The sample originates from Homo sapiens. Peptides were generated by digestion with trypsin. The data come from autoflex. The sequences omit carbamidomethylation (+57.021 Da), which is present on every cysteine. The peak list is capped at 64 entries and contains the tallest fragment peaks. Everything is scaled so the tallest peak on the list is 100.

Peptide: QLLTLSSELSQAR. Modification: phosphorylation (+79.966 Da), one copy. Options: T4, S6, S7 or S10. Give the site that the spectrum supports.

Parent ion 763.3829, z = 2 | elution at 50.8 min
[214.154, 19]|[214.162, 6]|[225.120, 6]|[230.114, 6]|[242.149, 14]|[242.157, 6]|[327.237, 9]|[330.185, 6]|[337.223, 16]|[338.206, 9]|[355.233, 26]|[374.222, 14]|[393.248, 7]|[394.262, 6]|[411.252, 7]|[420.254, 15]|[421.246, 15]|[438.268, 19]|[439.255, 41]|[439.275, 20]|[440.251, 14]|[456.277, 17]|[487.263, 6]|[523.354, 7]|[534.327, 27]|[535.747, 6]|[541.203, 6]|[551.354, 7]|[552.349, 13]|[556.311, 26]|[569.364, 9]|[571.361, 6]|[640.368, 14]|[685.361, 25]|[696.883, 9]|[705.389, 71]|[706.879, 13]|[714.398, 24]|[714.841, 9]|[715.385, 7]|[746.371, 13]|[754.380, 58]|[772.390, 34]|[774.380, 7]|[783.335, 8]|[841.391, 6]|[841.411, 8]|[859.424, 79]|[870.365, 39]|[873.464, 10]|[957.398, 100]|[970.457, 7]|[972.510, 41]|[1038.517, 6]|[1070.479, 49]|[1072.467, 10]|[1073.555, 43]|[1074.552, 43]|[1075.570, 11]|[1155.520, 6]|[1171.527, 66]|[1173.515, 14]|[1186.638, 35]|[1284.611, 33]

Modified at S10: QLLTLSSELS(ph)QAR. Checked against y4 at 541.203 and y6 at 783.335: S10 fits, no fit for S7. Take y4 at 541.203, y6 at 783.335 and y7 at 870.365: this evidence fits S10 and not S6. Modification at S10 explains y7 at 870.365, y8 at 957.398 and y9 at 1070.479; modification at T4 does not.

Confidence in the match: 99%
Peak annotations: 541.203 y4; 783.335 y6; 870.365 y7; 957.398 y8; 1070.479 y9; 535.747 y9++; 1171.527 y10; 1284.611 y11; 242.149 b2; 355.233 b3; 456.277 b4; 569.364 b5; 556.311 y5-H3PO4; 685.361 y6-H3PO4; 772.390 y7-H3PO4; 859.424 y8-H3PO4; 972.510 y9-H3PO4; 1073.555 y10-H3PO4; 1186.638 y11-H3PO4; 225.120 b2-NH3; 337.223 b3-H2O; 338.206 b3-NH3; 438.268 b4-H2O; 439.255 b4-NH3; 551.354 b5-H2O; 214.154 a2; 327.237 a3; 714.398 parent-H3PO4++; 754.380 parent-H2O++; 1074.552 y10-H3PO4 isotope